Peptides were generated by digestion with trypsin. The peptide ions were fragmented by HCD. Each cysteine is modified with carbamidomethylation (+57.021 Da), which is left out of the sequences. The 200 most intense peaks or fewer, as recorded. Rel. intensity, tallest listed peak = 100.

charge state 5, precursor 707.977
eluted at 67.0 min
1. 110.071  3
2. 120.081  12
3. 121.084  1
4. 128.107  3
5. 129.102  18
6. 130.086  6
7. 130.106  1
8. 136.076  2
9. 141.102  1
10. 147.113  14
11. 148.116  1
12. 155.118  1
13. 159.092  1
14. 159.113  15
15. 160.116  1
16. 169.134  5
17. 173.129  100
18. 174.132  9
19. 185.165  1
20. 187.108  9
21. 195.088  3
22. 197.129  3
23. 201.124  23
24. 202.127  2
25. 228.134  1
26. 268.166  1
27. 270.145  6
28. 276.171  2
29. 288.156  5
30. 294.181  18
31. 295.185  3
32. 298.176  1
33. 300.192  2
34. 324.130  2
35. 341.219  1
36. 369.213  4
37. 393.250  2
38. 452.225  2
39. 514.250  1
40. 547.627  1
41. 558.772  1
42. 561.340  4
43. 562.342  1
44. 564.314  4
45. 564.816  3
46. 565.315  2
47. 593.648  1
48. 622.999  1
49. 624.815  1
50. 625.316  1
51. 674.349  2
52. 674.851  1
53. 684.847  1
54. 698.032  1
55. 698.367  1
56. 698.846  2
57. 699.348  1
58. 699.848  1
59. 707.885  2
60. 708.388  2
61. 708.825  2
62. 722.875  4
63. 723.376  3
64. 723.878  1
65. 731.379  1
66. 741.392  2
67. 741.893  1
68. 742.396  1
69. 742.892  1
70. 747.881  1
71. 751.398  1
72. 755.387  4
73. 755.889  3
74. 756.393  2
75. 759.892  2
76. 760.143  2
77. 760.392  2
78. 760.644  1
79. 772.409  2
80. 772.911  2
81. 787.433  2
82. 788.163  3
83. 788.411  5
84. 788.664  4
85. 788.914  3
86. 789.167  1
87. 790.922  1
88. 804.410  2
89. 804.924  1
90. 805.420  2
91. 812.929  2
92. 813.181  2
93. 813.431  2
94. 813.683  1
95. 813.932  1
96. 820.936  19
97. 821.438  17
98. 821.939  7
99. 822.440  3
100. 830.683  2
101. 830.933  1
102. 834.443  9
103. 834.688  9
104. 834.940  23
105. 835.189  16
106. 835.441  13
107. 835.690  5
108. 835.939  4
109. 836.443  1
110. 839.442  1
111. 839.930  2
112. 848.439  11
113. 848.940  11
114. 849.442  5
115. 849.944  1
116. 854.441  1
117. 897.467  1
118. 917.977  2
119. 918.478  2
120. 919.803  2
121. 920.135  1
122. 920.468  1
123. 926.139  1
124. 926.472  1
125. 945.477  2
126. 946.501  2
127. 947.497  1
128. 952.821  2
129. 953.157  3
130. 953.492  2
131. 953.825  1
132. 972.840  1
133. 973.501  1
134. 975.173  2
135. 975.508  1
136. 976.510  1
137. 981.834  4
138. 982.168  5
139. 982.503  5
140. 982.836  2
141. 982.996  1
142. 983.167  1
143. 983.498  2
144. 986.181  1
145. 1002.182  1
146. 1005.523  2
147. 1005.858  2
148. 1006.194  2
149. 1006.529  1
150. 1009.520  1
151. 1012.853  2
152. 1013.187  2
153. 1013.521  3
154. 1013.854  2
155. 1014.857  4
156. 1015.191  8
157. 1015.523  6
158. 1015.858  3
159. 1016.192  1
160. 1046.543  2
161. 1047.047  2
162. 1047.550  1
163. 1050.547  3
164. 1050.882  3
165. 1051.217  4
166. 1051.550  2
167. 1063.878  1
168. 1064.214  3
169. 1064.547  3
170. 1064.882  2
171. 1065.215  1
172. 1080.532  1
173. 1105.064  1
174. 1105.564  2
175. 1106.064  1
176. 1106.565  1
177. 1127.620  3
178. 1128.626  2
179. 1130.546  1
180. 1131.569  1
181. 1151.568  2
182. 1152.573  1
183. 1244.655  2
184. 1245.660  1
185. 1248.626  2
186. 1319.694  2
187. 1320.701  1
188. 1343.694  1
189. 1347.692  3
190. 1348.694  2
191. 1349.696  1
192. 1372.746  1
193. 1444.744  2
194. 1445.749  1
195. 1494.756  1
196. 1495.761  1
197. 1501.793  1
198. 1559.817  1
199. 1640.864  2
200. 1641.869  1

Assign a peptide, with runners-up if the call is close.
TVSVLNGGFRNWLKEGHPVTSEPSRPEPAVFK - confident

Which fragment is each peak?
y1+ +K 147.113, y2+ +F 294.181, y3+ +V 393.250, y3++ 197.129, y5+ +PA 561.340, y7+ +PE 787.433, y10+ +PSR 1127.620, y10++ 564.314, y12+ +SE 1343.694, y14++ +VT 772.409, y15+ +P 1640.864, y15++ 820.936, y15+++ 547.627, y17++ +GH 917.977, y27+++ 1012.853, y28+++ +L 1050.547, b2+ +TV 201.124, b3+ +S 288.156, y1-H2O+ 129.102, y1-NH3+ 130.086, y2-H2O+ 276.171, y18-H2O++ 973.501, b3-H2O+ 270.145, b4-H2O+ 369.213, a2+ 173.129, internal VS-CO 159.113, internal VS 187.108, internal GH 195.088, internal LN 228.134, internal PAV 268.166, internal PVT 298.176, internal SVL 300.192, internal EGH 324.130, internal KEGH 452.225, internal PVTSE 514.250, H immonium 110.071, F immonium 120.081, W immonium 159.092, F immonium M+1 121.084, y1-H2O+ M+1 130.106, y1+ M+1 148.116, internal VS-CO M+1 160.116, a2+ M+1 174.132, b2+ M+1 202.127, y2+ M+1 295.185, y5+ M+1 562.342, y10++ M+1 564.816, y10++ M+2 565.315, y14++ M+1 772.911, y15++ M+1 821.438, y15++ M+2 821.939, y15++ M+3 822.440, y17++ M+1 918.478, y27+++ M+1 1013.187, y27+++ M+2 1013.521, y27+++ M+3 1013.854, y28+++ M+1 1050.882, y28+++ M+2 1051.217, y28+++ M+3 1051.550, y10+ M+1 1128.626, y15+ M+1 1641.869

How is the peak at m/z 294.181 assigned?
Assignment for m/z 294.181: y2+, i.e. the last 2 residues (FK), charge 1+.